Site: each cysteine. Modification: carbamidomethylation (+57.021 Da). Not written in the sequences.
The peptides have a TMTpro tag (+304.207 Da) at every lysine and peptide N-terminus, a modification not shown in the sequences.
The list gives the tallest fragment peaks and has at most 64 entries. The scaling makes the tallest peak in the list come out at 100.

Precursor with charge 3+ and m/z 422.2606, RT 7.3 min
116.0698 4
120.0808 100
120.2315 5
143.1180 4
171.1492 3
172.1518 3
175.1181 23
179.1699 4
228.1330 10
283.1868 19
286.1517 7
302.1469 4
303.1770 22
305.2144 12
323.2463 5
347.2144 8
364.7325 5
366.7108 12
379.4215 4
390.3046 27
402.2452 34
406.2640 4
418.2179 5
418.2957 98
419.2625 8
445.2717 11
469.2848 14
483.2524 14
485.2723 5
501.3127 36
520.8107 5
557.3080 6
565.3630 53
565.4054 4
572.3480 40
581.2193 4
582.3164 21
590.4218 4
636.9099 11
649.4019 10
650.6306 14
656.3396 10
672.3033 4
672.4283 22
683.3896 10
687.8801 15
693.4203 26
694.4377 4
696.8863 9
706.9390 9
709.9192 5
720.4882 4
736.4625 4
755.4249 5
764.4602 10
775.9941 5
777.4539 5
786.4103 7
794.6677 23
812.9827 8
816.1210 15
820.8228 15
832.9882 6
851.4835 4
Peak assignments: 175.1181 -> y1, 303.1770 -> y2, 402.2452 -> y3, 501.3127 -> y4, 572.3480 -> y5, 418.2957 -> b1, 565.3630 -> b2, 693.4203 -> b3, 764.4602 -> b4, 286.1517 -> y2-17, 390.3046 -> a1, 736.4625 -> a4, 228.1330 -> internal VQ, 120.0808 -> F immonium, 305.2144 -> cleaved tag
Call: IFQAVVQR (99%)
Chemical formula: C52[13C]7H98N14[15N]2O14
Monoisotopic mass: 1263.7624 Da
Precursor mass error: -1.9 ppm
Backbone bonds with an ion: 7 of 7
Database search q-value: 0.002
Taxon: Homo sapiens
Measured neutral mass: 1263.760 Da
Stretches of unproven order: none

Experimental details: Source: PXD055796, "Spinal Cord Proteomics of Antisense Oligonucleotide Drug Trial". organism=Homo sapiens. Conditions of this sample: run type: fraction series; material: spinal cord tissue; extract: high-pH reversed-phase peptide fraction; fraction: 25. Digestion protease: trypsin. The spectra come from Orbitrap Astral, and fragmentation was by HCD.